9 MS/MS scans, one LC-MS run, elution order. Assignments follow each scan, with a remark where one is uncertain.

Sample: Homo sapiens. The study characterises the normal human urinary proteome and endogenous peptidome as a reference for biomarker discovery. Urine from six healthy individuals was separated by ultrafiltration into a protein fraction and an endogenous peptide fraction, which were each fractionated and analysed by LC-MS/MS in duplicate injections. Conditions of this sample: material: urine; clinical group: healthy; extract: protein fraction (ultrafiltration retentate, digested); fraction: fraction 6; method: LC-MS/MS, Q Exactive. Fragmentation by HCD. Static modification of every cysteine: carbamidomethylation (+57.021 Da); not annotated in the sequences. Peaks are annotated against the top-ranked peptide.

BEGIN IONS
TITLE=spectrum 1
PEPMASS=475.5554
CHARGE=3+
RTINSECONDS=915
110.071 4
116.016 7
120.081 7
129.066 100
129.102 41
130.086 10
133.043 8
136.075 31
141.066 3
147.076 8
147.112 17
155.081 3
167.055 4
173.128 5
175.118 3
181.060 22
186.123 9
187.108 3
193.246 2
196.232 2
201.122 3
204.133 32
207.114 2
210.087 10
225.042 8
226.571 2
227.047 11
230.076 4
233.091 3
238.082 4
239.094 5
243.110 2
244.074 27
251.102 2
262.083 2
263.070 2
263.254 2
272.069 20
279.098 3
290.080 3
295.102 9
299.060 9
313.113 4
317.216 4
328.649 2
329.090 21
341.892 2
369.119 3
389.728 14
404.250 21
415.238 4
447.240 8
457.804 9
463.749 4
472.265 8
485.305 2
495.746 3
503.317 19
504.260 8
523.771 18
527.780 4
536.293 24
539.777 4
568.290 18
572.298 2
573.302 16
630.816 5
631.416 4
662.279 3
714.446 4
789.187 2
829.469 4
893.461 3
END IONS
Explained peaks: [(129.102, "y(1)-H2O"), (130.086, "y(1)-NH3"), (133.043, "imm. C(cam)"), (147.112, "y(1)"), (186.123, "y(2)-H2O"), (187.108, "y(2)-NH3"), (204.133, "y(2)"), (243.110, "internal GAN"), (262.083, "a(2)"), (272.069, "b(2)-H2O"), (290.080, "b(2)"), (317.216, "y(3)"), (329.090, "b(3)-H2O"), (389.728, "y(7)^2"), (404.250, "y(4)"), (415.238, "y(8)-CH4SO^2"), (447.240, "y(8)^2"), (472.265, "y(9)-CH4SO^2"), (485.305, "y(5)-H2O"), (495.746, "y(9)-NH3^2"), (503.317, "y(5)"), (504.260, "y(9)^2"), (536.293, "y(11)-CH4SO^2"), (539.777, "y(10)^2"), (568.290, "y(11)^2"), (631.416, "y(6)"), (714.446, "y(7)-CH4SO")]
Candidates: {"ECGANDM[Oxidation]KVSLGK": "firm, 99%"}

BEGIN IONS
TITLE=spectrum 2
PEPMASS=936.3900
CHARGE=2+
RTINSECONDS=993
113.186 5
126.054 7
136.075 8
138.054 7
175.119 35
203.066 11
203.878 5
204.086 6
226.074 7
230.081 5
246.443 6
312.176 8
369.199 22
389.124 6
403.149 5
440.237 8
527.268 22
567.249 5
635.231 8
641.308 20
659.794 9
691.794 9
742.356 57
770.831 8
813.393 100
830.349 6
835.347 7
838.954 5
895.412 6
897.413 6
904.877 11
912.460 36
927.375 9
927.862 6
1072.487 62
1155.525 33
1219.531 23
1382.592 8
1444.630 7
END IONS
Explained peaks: [(136.075, "imm. Y"), (175.119, "y(1)"), (203.066, "b(2)"), (312.176, "y(2)"), (369.199, "y(3)"), (389.124, "b(4)"), (440.237, "y(4)"), (527.268, "y(5)"), (635.231, "b(6)-H2O"), (641.308, "y(6)"), (659.794, "y(12)-CH4SO^2"), (691.794, "y(12)^2"), (742.356, "y(7)"), (770.831, "y(14)^2"), (813.393, "y(8)"), (835.347, "y(15)^2"), (912.460, "y(9)"), (927.375, "precursor-H2O^2"), (927.862, "precursor-NH3^2"), (1072.487, "y(10)"), (1155.525, "y(11)-CH4SO"), (1219.531, "y(11)"), (1382.592, "y(12)")]
Candidates: {"SDEGTYM[Oxidation]CVATNSAGHR": "firm, 99%"}

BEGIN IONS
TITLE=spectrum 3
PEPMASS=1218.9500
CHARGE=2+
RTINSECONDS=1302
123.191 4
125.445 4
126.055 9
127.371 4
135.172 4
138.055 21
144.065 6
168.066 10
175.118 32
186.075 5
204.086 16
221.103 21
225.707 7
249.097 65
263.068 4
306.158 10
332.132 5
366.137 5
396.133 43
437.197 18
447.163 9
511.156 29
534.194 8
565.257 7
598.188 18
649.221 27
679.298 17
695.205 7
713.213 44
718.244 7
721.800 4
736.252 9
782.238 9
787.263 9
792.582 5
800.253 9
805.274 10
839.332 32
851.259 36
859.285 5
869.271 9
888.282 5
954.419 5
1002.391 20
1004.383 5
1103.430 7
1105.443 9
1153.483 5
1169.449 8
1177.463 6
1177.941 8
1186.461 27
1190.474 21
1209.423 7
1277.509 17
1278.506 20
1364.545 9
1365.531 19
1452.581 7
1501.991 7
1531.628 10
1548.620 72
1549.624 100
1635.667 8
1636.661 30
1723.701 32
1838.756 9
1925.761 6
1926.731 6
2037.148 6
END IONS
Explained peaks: [(175.118, "y(1)"), (249.097, "b(2)-H2O"), (306.158, "y(2)"), (437.197, "y(3)"), (565.257, "y(4)"), (679.298, "y(5)"), (839.332, "y(6)"), (1002.391, "y(7)"), (1103.430, "y(8)"), (1190.474, "y(9)"), (1277.509, "y(10)"), (1278.506, "y(10) 13C"), (1364.545, "y(11)"), (1548.620, "y(13)"), (1549.624, "y(13) 13C"), (1635.667, "y(14)")]
Candidates: {"Q[Deamidated]HMDSDSSPSSSSTYCNQMMR": "tentative, 50%", "QHMDSDSSPSSSSTYCNQMMR via the M+1 peak": "tentative, 40%"}
A deamidated peptide is hard to tell from a heavier isotope of the unmodified one.

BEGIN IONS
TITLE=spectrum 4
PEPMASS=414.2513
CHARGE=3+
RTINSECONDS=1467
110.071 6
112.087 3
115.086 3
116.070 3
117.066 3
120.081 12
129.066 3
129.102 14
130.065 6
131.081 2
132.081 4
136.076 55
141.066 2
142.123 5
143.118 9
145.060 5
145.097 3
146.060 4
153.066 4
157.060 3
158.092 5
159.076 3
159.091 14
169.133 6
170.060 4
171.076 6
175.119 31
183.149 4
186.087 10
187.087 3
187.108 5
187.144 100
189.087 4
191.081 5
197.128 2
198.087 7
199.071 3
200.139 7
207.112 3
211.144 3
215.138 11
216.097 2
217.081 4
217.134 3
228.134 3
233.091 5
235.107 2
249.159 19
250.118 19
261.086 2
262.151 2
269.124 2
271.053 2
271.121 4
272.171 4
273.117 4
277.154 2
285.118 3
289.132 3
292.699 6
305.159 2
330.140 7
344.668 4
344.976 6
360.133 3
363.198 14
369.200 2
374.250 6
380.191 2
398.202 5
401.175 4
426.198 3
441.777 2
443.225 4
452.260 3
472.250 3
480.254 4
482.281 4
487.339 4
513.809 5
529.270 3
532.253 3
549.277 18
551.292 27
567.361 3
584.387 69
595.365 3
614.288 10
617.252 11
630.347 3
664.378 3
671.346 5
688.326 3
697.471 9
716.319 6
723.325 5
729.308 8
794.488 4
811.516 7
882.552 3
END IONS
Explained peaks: [(112.087, "imm. R-NH3"), (158.092, "y(1)-NH3"), (175.119, "y(1)"), (187.144, "a(2)"), (197.128, "b(2)-H2O"), (198.087, "internal GSA-H2O"), (215.138, "b(2)"), (216.097, "internal GSA"), (273.117, "internal SAN"), (292.699, "y(5)^2"), (330.140, "internal GSAN"), (374.250, "y(3)"), (441.777, "y(8)^2"), (487.339, "y(4)"), (513.809, "y(10)^2"), (567.361, "y(5)-NH3"), (584.387, "y(5)"), (697.471, "y(6)"), (794.488, "y(7)-NH3"), (811.516, "y(7)"), (882.552, "y(8)")]
Candidates: {"TLGSANLPLAKR": "firm, 99%"}

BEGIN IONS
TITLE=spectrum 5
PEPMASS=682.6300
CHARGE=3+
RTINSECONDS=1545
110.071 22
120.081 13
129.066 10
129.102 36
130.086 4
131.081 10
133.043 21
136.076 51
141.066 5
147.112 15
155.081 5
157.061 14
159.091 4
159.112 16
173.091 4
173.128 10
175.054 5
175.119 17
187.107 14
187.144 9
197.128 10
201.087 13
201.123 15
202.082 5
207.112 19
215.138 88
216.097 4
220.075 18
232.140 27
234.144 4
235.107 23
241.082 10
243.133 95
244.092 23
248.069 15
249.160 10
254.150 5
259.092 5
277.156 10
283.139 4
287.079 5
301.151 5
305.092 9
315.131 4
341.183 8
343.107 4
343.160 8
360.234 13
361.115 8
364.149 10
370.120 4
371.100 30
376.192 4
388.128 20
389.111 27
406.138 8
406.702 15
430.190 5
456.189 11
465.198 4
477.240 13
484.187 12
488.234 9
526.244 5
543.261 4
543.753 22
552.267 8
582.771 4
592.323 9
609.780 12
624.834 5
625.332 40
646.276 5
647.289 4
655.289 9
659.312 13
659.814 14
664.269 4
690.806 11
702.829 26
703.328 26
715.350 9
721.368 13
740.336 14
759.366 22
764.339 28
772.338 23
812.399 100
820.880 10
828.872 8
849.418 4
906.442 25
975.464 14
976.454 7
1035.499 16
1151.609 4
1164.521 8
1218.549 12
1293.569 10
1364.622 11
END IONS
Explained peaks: [(133.043, "a(1)"), (136.076, "imm. Y"), (175.119, "y(1)"), (220.075, "a(2)"), (232.140, "y(2)"), (248.069, "b(2)"), (287.079, "b(3)-H2O"), (305.092, "b(3)"), (315.131, "internal EGQ"), (360.234, "y(3)"), (364.149, "internal YAE"), (388.128, "b(4)-H2O"), (406.138, "b(4)"), (582.771, "y(10)^2"), (592.323, "y(5)"), (647.289, "y(11)^2"), (664.269, "b(6)-H2O"), (721.368, "y(6)"), (764.339, "y(13)^2"), (820.880, "y(14)^2"), (849.418, "y(7)"), (906.442, "y(8)"), (1035.499, "y(9)"), (1164.521, "y(10)"), (1293.569, "y(11)"), (1364.622, "y(12)")]
Candidates: {"CSGTIYAEEEGQETMKGR": "good, 90%"}

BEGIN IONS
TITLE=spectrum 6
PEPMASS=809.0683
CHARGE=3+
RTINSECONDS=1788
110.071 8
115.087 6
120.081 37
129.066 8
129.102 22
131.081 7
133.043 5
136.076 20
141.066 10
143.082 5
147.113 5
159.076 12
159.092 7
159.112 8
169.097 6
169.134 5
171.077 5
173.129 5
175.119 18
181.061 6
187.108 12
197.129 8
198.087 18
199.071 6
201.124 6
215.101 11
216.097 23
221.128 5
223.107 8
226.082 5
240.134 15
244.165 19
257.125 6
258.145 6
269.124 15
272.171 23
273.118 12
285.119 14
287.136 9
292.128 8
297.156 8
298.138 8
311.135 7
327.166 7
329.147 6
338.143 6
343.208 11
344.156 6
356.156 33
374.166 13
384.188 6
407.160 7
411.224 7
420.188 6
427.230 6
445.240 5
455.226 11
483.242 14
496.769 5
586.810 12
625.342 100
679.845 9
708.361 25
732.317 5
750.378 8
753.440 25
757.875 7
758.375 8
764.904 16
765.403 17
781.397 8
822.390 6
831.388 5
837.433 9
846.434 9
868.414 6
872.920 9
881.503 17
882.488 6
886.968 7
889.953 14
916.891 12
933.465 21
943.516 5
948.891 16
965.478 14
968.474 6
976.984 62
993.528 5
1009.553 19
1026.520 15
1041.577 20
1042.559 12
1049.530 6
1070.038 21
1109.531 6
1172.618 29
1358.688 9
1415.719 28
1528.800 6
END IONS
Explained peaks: [(131.081, "a(2)"), (136.076, "imm. Y"), (141.066, "b(2)-H2O"), (159.076, "b(2)"), (159.092, "imm. W"), (175.119, "y(1)"), (269.124, "b(3)-H2O"), (272.171, "y(2)"), (287.136, "b(3)"), (343.208, "y(3)"), (356.156, "b(4)-H2O"), (374.166, "b(4)"), (455.226, "b(5)-H2O"), (708.361, "y(12)^2"), (764.904, "y(13)^2"), (765.403, "y(13)^2 13C"), (846.434, "y(14)^2"), (889.953, "y(15)^2"), (933.465, "y(16)^2"), (968.474, "y(17)-NH3^2"), (976.984, "y(17)^2"), (1026.520, "y(18)^2"), (1070.038, "y(19)^2"), (1415.719, "y(12)"), (1528.800, "y(13)")]
Candidates: {"ASQSVSSSYLAWYQQ[Deamidated]KPGLAPR": "tentative, 45%", "ASQSVSSSYLAWYQ[Deamidated]QKPGLAPR": "tentative, 45%"}
The site of the modification is ambiguous.

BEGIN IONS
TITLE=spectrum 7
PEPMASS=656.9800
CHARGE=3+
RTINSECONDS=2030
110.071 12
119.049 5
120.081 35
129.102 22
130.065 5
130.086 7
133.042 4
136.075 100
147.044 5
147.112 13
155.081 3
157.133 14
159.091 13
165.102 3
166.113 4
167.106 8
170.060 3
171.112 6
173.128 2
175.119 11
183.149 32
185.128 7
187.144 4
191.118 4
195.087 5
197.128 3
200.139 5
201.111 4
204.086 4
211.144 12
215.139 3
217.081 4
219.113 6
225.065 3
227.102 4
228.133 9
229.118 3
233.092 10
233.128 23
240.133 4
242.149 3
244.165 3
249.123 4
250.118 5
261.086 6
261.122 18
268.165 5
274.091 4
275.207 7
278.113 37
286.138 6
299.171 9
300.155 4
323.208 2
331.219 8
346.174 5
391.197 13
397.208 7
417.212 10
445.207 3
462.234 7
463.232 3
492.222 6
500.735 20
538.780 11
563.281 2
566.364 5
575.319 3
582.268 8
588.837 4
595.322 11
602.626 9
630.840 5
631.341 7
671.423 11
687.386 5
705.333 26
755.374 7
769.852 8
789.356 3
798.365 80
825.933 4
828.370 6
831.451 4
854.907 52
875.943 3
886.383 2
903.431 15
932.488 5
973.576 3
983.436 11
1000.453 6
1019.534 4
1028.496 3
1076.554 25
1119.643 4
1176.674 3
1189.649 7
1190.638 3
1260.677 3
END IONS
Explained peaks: [(120.081, "imm. F"), (133.042, "imm. C(cam)"), (136.075, "imm. Y"), (155.081, "internal PG"), (166.113, "y(2)^2"), (171.112, "internal LG"), (175.119, "y(1)"), (183.149, "internal PL-CO"), (211.144, "internal PL"), (227.102, "internal PE"), (229.118, "internal EV"), (233.128, "a(2)"), (261.122, "b(2)"), (268.165, "internal PLG"), (286.138, "internal GEV"), (300.155, "internal LGE"), (331.219, "y(2)"), (397.208, "internal PLGE"), (492.222, "y(8)-NH3^2"), (500.735, "y(8)^2"), (582.268, "y(9)^2"), (602.626, "y(15)^3"), (705.333, "y(11)^2"), (769.852, "y(12)^2"), (789.356, "y(13)-H2O^2"), (798.365, "y(13)^2"), (828.370, "y(6)-H2O"), (854.907, "y(14)^2"), (886.383, "y(7)-NH3"), (903.431, "y(15)^2"), (983.436, "y(8)-NH3"), (1000.453, "y(8)")]
Candidates: {"YPLGEVFYPGPECERR": "firm, 99%"}

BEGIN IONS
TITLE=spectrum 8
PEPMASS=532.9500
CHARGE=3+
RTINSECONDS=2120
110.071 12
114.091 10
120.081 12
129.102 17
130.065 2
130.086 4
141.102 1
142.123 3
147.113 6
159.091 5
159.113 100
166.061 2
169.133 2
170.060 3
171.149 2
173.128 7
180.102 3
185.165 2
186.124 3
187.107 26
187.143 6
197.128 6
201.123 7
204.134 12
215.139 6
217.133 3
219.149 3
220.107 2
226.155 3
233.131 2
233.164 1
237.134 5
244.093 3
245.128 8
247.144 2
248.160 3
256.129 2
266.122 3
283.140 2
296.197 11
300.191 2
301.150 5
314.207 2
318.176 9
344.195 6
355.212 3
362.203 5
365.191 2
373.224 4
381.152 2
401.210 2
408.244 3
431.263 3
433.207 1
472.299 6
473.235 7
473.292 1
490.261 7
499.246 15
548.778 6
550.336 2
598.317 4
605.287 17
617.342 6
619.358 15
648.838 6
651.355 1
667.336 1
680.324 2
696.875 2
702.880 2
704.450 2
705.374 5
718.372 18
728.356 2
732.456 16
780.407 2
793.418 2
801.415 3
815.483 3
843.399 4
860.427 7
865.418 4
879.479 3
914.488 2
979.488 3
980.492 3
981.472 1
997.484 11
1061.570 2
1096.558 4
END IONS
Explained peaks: [(110.071, "imm. H"), (129.102, "y(1)-H2O"), (130.086, "y(1)-NH3"), (147.113, "y(1)"), (159.091, "imm. W"), (159.113, "a(2)"), (173.128, "internal TV-CO"), (186.124, "y(2)-H2O"), (187.107, "b(2)"), (187.143, "internal LT-CO"), (197.128, "internal LT-H2O"), (201.123, "internal TV"), (204.134, "y(2)"), (215.139, "internal LT"), (237.134, "internal VH"), (244.093, "internal QD"), (266.122, "internal HQ"), (296.197, "internal VLT-H2O"), (300.191, "b(3)"), (301.150, "y(3)-NH3"), (314.207, "internal VLT"), (318.176, "y(3)"), (365.191, "internal VHQ"), (381.152, "internal HQD"), (431.263, "y(4)"), (490.261, "b(9)^2"), (499.246, "y(8)^2"), (548.778, "y(9)^2"), (598.317, "y(10)^2"), (617.342, "y(5)"), (648.838, "y(11)^2"), (696.875, "b(12)^2"), (705.374, "y(12)^2"), (843.399, "y(7)-NH3"), (860.427, "y(7)"), (997.484, "y(8)"), (1096.558, "y(9)")]
Candidates: {"SVLTVVHQDWLNGK via the M+1 peak": "good, 90%"}

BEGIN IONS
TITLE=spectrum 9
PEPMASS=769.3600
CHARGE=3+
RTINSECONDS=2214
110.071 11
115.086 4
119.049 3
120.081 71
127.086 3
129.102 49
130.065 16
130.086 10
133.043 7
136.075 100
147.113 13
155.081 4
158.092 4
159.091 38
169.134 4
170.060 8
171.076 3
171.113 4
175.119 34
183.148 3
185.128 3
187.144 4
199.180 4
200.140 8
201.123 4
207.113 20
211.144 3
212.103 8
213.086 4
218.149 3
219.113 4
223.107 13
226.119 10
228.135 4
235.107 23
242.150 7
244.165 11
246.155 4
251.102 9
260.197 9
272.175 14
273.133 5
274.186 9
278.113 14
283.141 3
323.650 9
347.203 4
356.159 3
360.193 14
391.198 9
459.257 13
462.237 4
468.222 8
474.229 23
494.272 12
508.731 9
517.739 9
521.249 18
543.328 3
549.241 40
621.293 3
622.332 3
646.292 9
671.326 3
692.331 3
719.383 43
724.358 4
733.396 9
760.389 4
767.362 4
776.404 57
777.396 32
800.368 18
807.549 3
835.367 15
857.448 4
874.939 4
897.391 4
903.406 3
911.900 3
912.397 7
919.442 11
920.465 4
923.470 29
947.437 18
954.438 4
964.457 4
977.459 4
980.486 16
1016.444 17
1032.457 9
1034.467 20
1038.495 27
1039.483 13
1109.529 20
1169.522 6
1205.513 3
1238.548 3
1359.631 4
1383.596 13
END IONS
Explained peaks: [(120.081, "imm. F"), (127.086, "internal PG-CO"), (136.075, "imm. Y"), (155.081, "internal PG"), (158.092, "y(1)-NH3"), (175.119, "y(1)"), (207.113, "internal FS-CO"), (223.107, "internal SY-CO"), (226.119, "internal PQ"), (235.107, "internal FS"), (246.155, "y(2)"), (251.102, "internal SY"), (278.113, "internal NY"), (283.141, "internal GPQ"), (323.650, "b(5)^2"), (347.203, "y(3)"), (360.193, "y(6)^2"), (462.237, "y(8)^2"), (494.272, "y(4)"), (508.731, "b(9)-H2O^2"), (517.739, "b(9)^2"), (521.249, "a(4)"), (549.241, "b(4)"), (622.332, "y(5)"), (646.292, "b(5)"), (719.383, "y(6)"), (776.404, "y(7)"), (800.368, "b(7)"), (919.442, "a(8)"), (923.470, "y(8)"), (947.437, "b(8)"), (1034.467, "b(9)"), (1038.495, "y(9)"), (1109.529, "y(10)"), (1359.631, "y(12)"), (1383.596, "b(12)")]
Candidates: {"RDNYPPGFSYADFGPQFTAR": "firm, 99%"}